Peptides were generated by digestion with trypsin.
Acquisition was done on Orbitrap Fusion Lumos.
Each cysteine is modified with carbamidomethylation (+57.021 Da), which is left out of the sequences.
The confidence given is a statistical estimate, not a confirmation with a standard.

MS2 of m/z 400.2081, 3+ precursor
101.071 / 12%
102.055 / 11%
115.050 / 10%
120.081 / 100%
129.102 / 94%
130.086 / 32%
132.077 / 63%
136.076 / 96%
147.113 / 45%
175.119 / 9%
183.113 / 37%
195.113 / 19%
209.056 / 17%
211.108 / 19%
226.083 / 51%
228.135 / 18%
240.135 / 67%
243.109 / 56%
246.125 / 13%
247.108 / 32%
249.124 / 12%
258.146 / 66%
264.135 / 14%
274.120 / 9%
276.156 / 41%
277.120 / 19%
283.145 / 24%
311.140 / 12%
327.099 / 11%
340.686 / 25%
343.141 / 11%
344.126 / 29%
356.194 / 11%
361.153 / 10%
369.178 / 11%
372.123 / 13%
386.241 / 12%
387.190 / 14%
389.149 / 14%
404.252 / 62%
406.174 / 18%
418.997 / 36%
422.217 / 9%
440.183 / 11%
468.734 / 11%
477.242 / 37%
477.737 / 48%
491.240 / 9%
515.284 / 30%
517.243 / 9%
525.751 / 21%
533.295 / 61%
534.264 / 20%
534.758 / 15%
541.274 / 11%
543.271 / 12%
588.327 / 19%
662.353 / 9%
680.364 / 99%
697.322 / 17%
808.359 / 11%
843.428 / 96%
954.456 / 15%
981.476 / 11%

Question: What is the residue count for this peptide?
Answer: Peptide length = 9 residues.

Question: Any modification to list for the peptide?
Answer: Modified: yes (deamidation on Q6).

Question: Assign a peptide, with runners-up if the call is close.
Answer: LNQYFQ(+0.98)KEK
Certainty: 99%

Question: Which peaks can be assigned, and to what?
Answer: 120.081 immonium F; 680.364 y5; 843.428 y6; 136.076 immonium Y; 129.102 y1-18; 258.146 y2-18; 404.252 y3; 533.295 y4; 243.109 internal NQ; 477.737 y7-17^2+; 147.113 y1; 276.156 y2; 477.242 y7-18^2+; 130.086 y1-17; 515.284 y4-18; 340.686 y5^2+; 283.145 internal YF-28; 534.264 y8-18^2+; 277.120 internal FQ(+0.98); 211.108 b2-17; 228.135 b2; 406.174 internal NQY; 954.456 y7-17; 534.758 y8-17^2+; 387.190 internal Q(+0.98)KE; 386.241 y3-18; 249.124 internal FQ(+0.98)-28; 311.140 internal YF; 101.071 immonium Q; 543.271 y8^2+; 356.194 b3; 369.178 internal Q(+0.98)KE-18; 440.183 internal YFQ(+0.98); 102.055 immonium E; 422.217 y6^2+; 662.353 y5-18

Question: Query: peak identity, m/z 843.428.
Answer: That's y6 at m/z 843.428, in other words the last 6 residues (YFQKEK), charge 1+.